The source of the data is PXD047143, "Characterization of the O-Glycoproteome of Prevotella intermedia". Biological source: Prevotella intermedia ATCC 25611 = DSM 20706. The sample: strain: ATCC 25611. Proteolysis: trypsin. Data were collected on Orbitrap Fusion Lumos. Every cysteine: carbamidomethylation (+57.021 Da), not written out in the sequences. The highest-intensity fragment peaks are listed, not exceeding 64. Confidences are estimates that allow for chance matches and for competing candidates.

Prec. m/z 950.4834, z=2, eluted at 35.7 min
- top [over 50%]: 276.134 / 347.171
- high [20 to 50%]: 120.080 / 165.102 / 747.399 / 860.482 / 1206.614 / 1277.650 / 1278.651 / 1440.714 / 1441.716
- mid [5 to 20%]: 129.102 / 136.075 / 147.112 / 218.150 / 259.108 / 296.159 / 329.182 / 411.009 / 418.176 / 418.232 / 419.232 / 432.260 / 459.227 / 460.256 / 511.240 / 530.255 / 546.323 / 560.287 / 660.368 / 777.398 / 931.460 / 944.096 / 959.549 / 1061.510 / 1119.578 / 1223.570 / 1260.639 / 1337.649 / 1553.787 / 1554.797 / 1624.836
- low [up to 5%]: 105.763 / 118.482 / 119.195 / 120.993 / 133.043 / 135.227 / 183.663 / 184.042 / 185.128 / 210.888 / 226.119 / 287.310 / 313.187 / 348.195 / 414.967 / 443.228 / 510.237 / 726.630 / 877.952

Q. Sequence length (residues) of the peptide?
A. Peptide length = 17 residues.

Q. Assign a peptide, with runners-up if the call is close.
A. FQALYASCVLSNKAEAK (confidence 99%)

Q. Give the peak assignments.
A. 120.08 = Imm-F; 129.10 = y1-H2O; 133.04 = Imm-C(cam); 136.08 = Imm-Y; 147.11 = y1; 185.13 = int. AL; 218.15 = y2; 259.11 = b2-NH3; 276.13 = b2; 313.19 = int. QAL; 329.18 = y3-H2O; 347.17 = b3; 418.18 = int. ASCV; 418.23 = y4; 419.23 = int. ALYA; 432.26 = a4; 443.23 = b4-NH3; 460.26 = b4; 546.32 = y5; 660.37 = y6; 747.40 = y7; 777.40 = b14++; 860.48 = y8; 959.55 = y9; 1119.58 = y10; 1206.61 = y11; 1223.57 = b11-NH3; 1277.65 = y12; 1278.65 = y12 M+1; 1440.71 = y13; 1441.72 = y13 M+1; 1553.79 = b14; 1554.80 = b14 M+1; 1624.84 = y15

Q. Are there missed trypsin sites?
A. Count: 1. Location: after K13.